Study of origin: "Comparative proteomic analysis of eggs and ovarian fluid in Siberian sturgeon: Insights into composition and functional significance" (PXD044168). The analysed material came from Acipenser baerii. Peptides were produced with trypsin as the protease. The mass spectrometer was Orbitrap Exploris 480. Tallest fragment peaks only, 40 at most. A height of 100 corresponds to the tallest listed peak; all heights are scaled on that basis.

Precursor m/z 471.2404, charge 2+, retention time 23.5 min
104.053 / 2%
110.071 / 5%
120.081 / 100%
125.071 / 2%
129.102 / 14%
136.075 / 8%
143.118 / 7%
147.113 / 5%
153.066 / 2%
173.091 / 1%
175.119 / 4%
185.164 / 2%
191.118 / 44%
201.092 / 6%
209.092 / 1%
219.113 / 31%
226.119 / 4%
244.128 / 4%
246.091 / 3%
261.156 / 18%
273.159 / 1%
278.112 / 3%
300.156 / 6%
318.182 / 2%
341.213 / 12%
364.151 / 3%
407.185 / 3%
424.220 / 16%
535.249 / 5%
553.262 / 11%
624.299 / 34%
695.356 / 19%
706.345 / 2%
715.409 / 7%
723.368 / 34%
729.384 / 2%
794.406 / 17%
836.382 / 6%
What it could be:
1) FAVAEYNK [secure]
Molecular formula: C44H64N10O13
Backbone bonds with an ion: 7 of 7
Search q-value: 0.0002
Peaks accounted for: 120.081 F immonium | 129.102 y1-H2O | 136.075 Y immonium | 147.113 y1 | 191.118 a2 | 219.113 b2 | 244.128 y2-NH3 | 261.156 y2 | 278.112 internal YN | 300.156 internal VAE | 318.182 b3 | 364.151 internal AEY | 424.220 y3 | 535.249 y4-H2O | 553.262 y4 | 624.299 y5 | 706.345 y6-NH3 | 723.368 y6 | 794.406 y7